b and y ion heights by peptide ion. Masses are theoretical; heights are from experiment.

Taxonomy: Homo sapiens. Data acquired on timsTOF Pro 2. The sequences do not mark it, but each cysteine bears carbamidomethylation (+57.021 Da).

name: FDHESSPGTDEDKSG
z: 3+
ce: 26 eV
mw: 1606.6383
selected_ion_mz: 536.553
mz_values: [406.193,453.196,535.236,616.236,650.263,703.268,808.332,857.342,905.385,958.390]
intensity_values: [51.6,70.5,50.9,78.0,59.8,100.0,35.2,79.2,54.7,74.9]
annotation: ["y4","y9++","y5","b5","y6","b6","y8","b8","y9","b9"]

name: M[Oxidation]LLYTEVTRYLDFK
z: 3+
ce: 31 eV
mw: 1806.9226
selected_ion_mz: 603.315
mz_values: [261.127,294.181,374.211,409.208,421.232,521.290,522.292,537.274,585.811,636.335,643.826,685.356,717.867,757.882,767.364,774.409,830.951,841.457,942.504,1041.573,1123.582,1170.615,1271.663]
intensity_values: [20.5,23.0,39.1,25.8,21.6,18.1,21.6,24.4,56.4,35.2,20.7,17.9,100.0,11.3,4.4,62.6,25.1,8.3,16.6,11.3,10.1,10.3,11.9]
annotation: ["b2","y2","b3","y3","y6++","y8++","y4","b4","y9++","y10++","b10++","y5","y11++","b12++","b6","y12++","y13++","y6","y7","y8","b9","y9","y10"]

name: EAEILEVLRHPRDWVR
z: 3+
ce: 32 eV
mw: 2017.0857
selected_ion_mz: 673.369
mz_values: [330.130,414.727,460.267,483.257,556.298,667.384,685.340,731.905,779.920,922.494,1053.594,1190.653]
intensity_values: [43.8,29.8,57.9,5.8,40.9,40.9,35.7,45.0,97.1,100.0,38.0,21.6]
annotation: ["b3","y6++","y3","y7++","b5","y10++","b6","y11++","b13++","b15++","b9","b10"]

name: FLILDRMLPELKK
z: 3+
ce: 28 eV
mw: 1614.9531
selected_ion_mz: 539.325
mz_values: [261.160,275.208,379.732,388.292,507.810,565.324,602.355,614.387,621.866,678.408,734.950,735.431,758.456,858.512,1002.581]
intensity_values: [15.4,6.1,9.4,13.4,13.4,18.8,12.1,15.4,23.3,100.0,29.7,18.1,12.0,6.1,9.6]
annotation: ["b2","y2","b6++","y3","y8++","y9++","b5","y5","y10++","y11++","y12++","b12++","b6","y7","b8"]

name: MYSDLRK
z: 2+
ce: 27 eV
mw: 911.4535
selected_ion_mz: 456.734
mz_values: [295.111,382.143,416.298,497.170,531.325,618.357,766.355,781.420]
intensity_values: [36.1,26.0,44.5,32.2,37.0,100.0,4.0,76.2]
annotation: ["b2","b3","y3","b4","y4","y5","b6","y6"]

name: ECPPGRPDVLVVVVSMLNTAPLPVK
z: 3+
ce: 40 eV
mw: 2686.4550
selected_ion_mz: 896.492
mz_values: [246.181,343.234,456.318,553.371,561.274,585.831,610.808,624.408,635.365,660.342,684.900,709.877,725.456,759.411,802.927,839.499,840.510,924.989,952.583,982.011,1008.457,1032.534,1068.053,1083.623,1121.541,1170.655,1199.698,1220.609,1269.724,1271.182,1319.678,1368.792,1418.746]
intensity_values: [19.4,20.7,14.6,23.8,28.5,23.2,46.8,18.1,10.8,100.0,20.7,21.3,23.8,16.7,22.8,16.9,10.1,13.1,19.6,15.6,3.8,20.2,25.9,6.8,14.8,13.1,22.1,8.0,15.8,20.3,7.8,12.4,17.7]
annotation: ["y2","y3","y4","y5","b10++","y11++","b11++","y6","y12++","b12++","y13++","b13++","y7","b14++","b15++","y8","y16++","b17++","y9","b18++","b9","b19++","b20++","y10","b10","y11","y23++","b11","y12","b24++","b12","y13","b13"]